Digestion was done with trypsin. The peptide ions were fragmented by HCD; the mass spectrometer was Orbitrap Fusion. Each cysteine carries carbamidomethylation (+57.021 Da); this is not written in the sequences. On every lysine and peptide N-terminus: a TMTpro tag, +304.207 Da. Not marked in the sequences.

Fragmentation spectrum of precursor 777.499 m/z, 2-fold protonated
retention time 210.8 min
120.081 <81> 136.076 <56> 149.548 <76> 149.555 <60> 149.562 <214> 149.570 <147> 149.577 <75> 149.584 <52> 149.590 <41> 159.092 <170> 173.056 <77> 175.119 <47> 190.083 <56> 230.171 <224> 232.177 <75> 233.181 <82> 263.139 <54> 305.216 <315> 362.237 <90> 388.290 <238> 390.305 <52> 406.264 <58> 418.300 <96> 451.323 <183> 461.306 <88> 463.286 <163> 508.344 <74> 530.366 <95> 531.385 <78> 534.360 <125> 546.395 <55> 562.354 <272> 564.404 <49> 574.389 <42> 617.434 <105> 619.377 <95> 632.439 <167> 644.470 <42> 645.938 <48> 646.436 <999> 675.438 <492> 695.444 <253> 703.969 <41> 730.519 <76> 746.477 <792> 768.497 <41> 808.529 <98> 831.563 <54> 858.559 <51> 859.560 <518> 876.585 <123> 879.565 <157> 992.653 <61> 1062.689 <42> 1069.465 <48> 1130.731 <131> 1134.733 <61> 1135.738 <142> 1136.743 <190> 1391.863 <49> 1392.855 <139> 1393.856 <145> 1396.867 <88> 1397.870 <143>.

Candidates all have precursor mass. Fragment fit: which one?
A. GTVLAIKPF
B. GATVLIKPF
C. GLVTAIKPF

Answer: A
How many b and y ions does each candidate match? 12 for A, 8 for B and 10 for C.

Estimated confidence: high, 99%
Fragment ions: {"120.081": "imm. F", "263.139": "y2", "305.216": "tag ion", "362.237": "b1", "463.286": "b2", "530.366": "KP internal", "534.360": "a3", "546.395": "IK internal", "562.354": "b3", "617.434": "AIK internal", "646.436": "b7++", "675.438": "b4", "695.444": "y3", "730.519": "LAIK internal", "746.477": "b5", "768.497": "precursor-H2O++", "808.529": "y4", "831.563": "a6", "859.560": "b6", "879.565": "y5", "992.653": "y6"}